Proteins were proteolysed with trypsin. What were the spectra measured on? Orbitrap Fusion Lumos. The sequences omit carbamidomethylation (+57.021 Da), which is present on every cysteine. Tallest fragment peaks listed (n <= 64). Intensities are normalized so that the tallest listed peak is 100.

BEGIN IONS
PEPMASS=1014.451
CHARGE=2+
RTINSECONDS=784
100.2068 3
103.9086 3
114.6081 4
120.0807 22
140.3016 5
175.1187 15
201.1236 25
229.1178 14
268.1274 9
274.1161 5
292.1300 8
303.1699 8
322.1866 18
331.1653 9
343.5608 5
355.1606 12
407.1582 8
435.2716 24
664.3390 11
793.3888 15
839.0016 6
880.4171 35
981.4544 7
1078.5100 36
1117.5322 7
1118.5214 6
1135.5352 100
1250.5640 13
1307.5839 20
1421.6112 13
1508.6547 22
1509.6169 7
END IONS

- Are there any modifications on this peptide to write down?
  Negative.

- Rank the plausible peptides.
  DLSGFSNGDGPTSENDIFR
How sure: 99%
Could also be: none

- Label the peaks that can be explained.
  1135.5352,y10
1078.5100,y9
880.4171,y7
201.1236,a2
435.2716,y3
1508.6547,y14
120.0807,immonium F
1307.5839,y12
322.1866,y2
175.1187,y1
793.3888,y6
229.1178,b2
1250.5640,y11
1421.6112,y13
355.1606,b4-H2O
664.3390,y5
292.1300,int. SGF
981.4544,y8
1117.5322,y10-H2O
1118.5214,y10-NH3
274.1161,int. SGF-H2O

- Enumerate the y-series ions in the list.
  y1, y2, y3, y5, y6, y7, y8, y9, y10, y11, y12, y13 and y14.